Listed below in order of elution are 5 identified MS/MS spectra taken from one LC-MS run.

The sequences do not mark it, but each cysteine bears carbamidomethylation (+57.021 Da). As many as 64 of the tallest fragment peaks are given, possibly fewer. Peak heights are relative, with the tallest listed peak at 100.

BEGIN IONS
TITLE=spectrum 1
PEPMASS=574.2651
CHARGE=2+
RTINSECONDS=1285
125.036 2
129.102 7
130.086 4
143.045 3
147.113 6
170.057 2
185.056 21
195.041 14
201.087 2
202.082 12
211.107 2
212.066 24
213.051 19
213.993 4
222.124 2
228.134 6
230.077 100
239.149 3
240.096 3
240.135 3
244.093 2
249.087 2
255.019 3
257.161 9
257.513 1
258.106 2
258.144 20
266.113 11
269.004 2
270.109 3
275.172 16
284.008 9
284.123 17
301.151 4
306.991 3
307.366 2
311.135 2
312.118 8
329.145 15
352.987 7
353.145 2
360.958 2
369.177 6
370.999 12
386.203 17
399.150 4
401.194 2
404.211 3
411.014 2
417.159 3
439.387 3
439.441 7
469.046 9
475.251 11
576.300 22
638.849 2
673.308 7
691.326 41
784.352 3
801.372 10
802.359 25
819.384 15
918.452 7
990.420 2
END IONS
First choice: DNVQDTAEQK
Certainty: near certain
Molecular formula: C45H74N14O21; Calculated mass: 1146.5153 Da
Peak labels:
129.102,y1-H2O
130.086,y1-NH3
147.113,y1
201.087,AE internal
202.082,a2
212.066,b2-H2O
213.051,b2-NH3
228.134,VQ internal
230.077,b2
240.096,EQ-H2O internal
244.093,QD internal
257.161,y2-H2O
258.106,EQ internal
258.144,y2-NH3
275.172,y2
301.151,a3
311.135,b3-H2O
312.118,b3-NH3
329.145,b3
386.203,y3-H2O
401.194,y7-H2O(2+)
404.211,y3
417.159,DTAE internal
475.251,y4
576.300,y5
673.308,y6-H2O
691.326,y6
801.372,y7-H2O
802.359,y7-NH3
819.384,y7
918.452,y8

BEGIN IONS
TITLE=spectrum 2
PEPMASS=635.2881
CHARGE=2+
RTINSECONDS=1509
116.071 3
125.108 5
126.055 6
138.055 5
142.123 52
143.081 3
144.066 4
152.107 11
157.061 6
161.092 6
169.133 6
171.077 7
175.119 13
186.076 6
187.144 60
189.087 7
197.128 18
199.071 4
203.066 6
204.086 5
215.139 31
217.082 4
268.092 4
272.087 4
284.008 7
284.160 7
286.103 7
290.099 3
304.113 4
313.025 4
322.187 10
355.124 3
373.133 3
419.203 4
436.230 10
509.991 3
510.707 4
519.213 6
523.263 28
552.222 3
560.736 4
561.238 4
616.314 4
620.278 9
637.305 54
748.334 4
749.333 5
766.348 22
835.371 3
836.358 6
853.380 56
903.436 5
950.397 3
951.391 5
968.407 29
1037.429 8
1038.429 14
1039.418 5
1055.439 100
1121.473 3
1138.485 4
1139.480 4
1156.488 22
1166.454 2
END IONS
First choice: ITSDSENSNFR
Certainty: near certain
Molecular formula: C51H80N16O22; Calculated mass: 1268.5633 Da
Peak labels:
161.092,TS-CO internal
171.077,TS-H2O internal
175.119,y1
187.144,a2
189.087,TS internal
197.128,b2-H2O
199.071,SE-H2O internal
203.066,SD internal
215.139,b2
217.082,SE internal
272.087,SDS-H2O internal
284.160,b3-H2O
286.103,TSD-H2O internal
290.099,SDS internal
304.113,TSD internal
322.187,y2
419.203,y3-NH3
436.230,y3
519.213,y9-H2O(2+)
523.263,y4
620.278,y5-NH3
637.305,y5
748.334,y6-H2O
766.348,y6
835.371,y7-H2O
836.358,y7-NH3
853.380,y7
950.397,y8-H2O
968.407,y8
1037.429,y9-H2O
1055.439,y9
1138.485,y10-H2O
1139.480,y10-H2O M+1
1156.488,y10

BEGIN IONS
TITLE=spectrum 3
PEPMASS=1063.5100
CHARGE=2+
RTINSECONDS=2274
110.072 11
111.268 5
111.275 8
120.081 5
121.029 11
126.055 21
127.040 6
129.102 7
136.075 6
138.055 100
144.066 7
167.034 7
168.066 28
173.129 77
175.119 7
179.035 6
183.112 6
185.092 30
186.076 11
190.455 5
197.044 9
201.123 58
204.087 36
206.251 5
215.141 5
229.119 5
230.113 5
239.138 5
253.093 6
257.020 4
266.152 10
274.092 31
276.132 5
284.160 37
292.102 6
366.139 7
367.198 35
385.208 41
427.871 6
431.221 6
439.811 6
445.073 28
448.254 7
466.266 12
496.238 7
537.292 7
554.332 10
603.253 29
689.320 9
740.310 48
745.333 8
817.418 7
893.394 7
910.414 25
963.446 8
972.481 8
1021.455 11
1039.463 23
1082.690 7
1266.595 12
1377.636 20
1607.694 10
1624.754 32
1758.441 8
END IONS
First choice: TVTTVETQNLEGLHHDGQF
Certainty: very likely
Molecular formula: C91H140N26O33; Calculated mass: 2125.0076 Da
Peak labels:
110.072,imm. H
120.081,imm. F
173.129,a2
183.112,b2-H2O
201.123,b2
229.119,VE internal
230.113,TQ internal
253.093,HD internal
276.132,y2-H2O
284.160,b3-H2O
385.208,b4-H2O
603.253,y5
689.320,y12-NH3(2+)
740.310,y6
893.394,y8-NH3
910.414,y8
963.446,y17(2+)
1021.455,y9-H2O
1039.463,y9
1266.595,y11
1377.636,y12-NH3
1607.694,y14-NH3
1624.754,y14

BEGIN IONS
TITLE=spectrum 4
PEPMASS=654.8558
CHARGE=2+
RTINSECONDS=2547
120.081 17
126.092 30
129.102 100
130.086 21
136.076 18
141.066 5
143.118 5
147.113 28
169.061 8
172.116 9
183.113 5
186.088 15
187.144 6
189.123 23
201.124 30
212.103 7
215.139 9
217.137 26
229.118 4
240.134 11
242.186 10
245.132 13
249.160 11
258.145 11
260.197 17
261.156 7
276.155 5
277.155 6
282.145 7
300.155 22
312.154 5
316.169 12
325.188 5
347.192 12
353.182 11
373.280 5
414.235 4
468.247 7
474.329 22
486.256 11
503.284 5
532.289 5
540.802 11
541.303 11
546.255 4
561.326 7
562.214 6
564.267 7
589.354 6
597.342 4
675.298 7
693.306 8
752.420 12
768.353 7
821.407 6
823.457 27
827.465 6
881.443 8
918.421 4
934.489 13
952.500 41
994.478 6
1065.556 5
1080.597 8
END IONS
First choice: (carb)-GKKEAYDTLIK
Certainty: very likely
Molecular formula: C58H97N15O19; Calculated mass: 1307.7085 Da
Peak labels:
129.102,y1-H2O
130.086,y1-NH3
136.076,imm. Y
147.113,y1
212.103,b2-NH3
242.186,y2-H2O
260.197,y2
373.280,y3
474.329,y4
532.289,y9-NH3(2+)
540.802,y9(2+)
541.303,y9(2+) M+1
589.354,y5
752.420,y6
823.457,y7
934.489,y8-H2O
952.500,y8
1080.597,y9

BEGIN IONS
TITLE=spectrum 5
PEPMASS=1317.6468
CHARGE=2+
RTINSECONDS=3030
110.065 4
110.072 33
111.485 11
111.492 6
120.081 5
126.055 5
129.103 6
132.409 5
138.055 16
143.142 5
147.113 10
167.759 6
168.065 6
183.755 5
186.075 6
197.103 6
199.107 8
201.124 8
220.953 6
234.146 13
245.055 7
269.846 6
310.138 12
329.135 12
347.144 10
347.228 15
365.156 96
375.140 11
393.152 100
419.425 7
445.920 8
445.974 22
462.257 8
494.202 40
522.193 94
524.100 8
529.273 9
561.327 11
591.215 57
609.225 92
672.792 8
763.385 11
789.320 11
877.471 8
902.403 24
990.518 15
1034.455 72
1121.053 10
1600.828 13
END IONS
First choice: (pyro)-QGSHESPTLNPETVAINLSDVDLSK
Certainty: very likely
Molecular formula: C112H180N30O43; Calculated mass: 2633.2821 Da
Peak labels:
110.072,imm. H
129.103,y1-H2O
147.113,y1
199.107,PT internal
201.124,TV internal
234.146,y2
347.228,y3
365.156,a4
375.140,b4-H2O
393.152,b4
462.257,y4
494.202,a5
522.193,b5
561.327,y5
591.215,b6-H2O
609.225,b6
672.792,b13-NH3(2+)
763.385,y7
789.320,b8-H2O
902.403,b9-H2O
990.518,y9
1034.455,b10
1600.828,y15

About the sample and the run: Material from Homo sapiens was analysed. Ions fragmented via HCD.